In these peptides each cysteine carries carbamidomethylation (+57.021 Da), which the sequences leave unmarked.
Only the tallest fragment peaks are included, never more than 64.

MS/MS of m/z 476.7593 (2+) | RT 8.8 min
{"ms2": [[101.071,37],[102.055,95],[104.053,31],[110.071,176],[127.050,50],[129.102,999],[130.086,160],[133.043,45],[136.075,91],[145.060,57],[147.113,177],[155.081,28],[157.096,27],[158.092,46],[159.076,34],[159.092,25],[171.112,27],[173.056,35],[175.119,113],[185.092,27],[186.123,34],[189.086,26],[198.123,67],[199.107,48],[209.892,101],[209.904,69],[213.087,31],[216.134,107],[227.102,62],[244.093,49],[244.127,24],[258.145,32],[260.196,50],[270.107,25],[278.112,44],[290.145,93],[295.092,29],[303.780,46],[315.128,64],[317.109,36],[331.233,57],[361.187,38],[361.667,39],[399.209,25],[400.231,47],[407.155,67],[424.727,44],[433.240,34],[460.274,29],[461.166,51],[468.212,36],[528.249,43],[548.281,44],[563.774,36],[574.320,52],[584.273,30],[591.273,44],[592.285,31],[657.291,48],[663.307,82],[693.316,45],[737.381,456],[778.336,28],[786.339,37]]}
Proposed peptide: SKYNEALK, very strong, 99%
Modifications: none; Molecular formula: C42H69N11O14; Calculated monoisotopic mass: 951.5025 Da; Explained intensity: 56%; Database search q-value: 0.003; Measured neutral mass: 951.504 Da; Order taken from the database: none
Annotated peaks: 147.113 (y1); 260.196 (y2); 331.233 (y3); 460.274 (y4); 574.320 (y5); 737.381 (y6); 433.240 (y7^2); 216.134 (b2); 693.316 (b6); 129.102 (y1-H2O); 130.086 (y1-NH3); 424.727 (y7-NH3^2); 198.123 (b2-H2O); 199.107 (b2-NH3); 361.187 (b3-H2O); 315.128 (int NEA); 407.155 (int YNE); 102.055 (imm. E); 136.075 (imm. Y)

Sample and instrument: The analysed material came from Actinia fragacea. Sample details: extract: SDT buffer protein extract, trypsin digest. The digesting enzyme was trypsin. How were the spectra acquired? On Q Exactive HF, using HCD.